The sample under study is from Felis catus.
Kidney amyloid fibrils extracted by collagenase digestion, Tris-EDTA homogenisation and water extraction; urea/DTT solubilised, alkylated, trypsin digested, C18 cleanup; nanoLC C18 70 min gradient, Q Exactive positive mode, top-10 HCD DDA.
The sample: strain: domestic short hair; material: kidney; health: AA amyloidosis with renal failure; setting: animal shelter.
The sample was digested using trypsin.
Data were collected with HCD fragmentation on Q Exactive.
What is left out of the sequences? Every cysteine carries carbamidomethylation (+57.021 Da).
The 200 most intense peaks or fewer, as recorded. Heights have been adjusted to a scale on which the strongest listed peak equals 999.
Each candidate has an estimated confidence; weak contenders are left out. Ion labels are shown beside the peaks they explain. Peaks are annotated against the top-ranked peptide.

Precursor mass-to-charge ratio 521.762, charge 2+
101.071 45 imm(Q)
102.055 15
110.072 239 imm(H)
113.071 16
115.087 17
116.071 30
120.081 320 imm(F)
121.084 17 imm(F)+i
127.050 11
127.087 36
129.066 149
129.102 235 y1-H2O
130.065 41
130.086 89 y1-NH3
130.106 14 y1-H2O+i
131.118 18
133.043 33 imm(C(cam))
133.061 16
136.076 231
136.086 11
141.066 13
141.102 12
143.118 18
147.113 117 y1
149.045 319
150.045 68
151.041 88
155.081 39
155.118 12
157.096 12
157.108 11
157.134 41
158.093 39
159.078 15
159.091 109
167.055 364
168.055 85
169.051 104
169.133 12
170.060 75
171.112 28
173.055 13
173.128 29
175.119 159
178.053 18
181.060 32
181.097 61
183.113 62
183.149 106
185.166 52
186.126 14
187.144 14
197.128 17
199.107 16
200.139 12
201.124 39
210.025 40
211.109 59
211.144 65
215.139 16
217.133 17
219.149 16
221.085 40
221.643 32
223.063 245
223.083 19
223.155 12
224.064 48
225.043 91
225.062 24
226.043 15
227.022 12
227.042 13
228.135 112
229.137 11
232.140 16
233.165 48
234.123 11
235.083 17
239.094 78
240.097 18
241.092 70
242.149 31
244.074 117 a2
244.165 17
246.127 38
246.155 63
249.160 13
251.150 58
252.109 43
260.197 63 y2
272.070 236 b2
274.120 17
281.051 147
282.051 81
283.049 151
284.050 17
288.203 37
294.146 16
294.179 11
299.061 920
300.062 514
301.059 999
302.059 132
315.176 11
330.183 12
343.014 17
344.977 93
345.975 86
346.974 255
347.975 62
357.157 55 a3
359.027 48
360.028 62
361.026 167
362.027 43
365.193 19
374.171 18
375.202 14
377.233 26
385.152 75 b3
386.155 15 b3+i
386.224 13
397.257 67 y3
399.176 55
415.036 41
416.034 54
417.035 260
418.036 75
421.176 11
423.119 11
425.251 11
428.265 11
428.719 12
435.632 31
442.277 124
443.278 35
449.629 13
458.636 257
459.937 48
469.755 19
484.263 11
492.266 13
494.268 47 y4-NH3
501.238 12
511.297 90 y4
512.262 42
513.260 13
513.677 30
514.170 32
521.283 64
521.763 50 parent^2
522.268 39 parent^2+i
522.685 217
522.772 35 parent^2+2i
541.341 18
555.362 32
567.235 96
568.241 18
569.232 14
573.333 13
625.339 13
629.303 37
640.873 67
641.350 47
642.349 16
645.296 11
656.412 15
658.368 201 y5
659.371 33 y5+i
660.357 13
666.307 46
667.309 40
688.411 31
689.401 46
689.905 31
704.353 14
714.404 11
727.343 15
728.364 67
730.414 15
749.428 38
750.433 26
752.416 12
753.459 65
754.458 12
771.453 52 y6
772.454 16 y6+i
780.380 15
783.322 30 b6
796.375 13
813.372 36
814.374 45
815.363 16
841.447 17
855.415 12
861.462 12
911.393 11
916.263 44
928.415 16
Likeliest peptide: [Gln->pyro-Glu]-QCIFNHLK, probability 0.99
PTMs: cyclisation to pyroglutamate on the N-terminus
Bonds covered: 6 of 7
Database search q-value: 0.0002
From protein: Sushi domain-containing protein (CFH, A0ABI7ZF47)
Position in protein: 388-395